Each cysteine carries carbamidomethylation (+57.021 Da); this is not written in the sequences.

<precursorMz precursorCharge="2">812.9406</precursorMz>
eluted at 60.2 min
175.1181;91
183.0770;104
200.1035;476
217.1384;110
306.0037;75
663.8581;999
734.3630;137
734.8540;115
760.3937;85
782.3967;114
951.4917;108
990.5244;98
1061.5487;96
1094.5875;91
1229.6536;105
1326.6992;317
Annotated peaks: 183.0770 (b2-NH3); 200.1035 (b2); 663.8581 (y13++); 990.5244 (y9); 1061.5487 (y10); 1229.6536 (y12); 1326.6992 (y13)
Candidates, best first:
1) AQVPPAAWESLVATGK (confidence 0.90)
PTMs: none
Calculated mass: 1623.8621 Da
Precursor mass error: +2.8 ppm
Backbone bonds with an ion: 5 of 15
Taxon: Brucella abortus
Observed mass: 1623.867 Da
Order not fixed by the main ion series: A1-Q2, P5-A6, W8-K16

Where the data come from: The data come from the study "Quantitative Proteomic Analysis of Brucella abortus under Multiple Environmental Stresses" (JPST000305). The sample derives from Brucella abortus. Experimental condition: strain: 104-M; material: cells. The protein sample was treated with trypsin for digestion. What were the spectra measured on? Q Exactive.